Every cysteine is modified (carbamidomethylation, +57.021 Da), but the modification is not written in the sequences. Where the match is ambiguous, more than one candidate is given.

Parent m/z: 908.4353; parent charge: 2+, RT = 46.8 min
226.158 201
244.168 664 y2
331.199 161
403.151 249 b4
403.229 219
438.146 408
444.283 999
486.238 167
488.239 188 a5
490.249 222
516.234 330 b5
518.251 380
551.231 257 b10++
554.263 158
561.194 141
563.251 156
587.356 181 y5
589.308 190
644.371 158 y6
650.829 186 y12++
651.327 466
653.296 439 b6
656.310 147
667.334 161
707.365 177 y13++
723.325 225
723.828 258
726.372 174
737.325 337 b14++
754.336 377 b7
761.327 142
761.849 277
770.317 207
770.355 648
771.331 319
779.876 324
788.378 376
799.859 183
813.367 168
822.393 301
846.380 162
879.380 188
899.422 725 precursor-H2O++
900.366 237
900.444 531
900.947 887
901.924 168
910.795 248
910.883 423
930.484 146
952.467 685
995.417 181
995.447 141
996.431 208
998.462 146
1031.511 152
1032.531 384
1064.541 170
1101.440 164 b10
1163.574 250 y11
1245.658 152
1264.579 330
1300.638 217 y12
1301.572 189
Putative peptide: TGDEIHTSMEAGPFVPK
How sure: 99%
Mods: none; Calculated monoisotopic mass: 1814.8509 Da; Intensity explained: 27%; Backbone bonds with an ion: 9 of 16; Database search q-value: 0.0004; Precursor neutral mass: 1814.856 Da; Residues whose order the peaks leave open: T1-E4, S8-E10, P13-F14, P16-K17

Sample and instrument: The sample derives from Adineta vaga. Experimental condition: material: whole animal soluble protein extract. Digested with trypsin. Spectra were acquired on timsTOF Pro.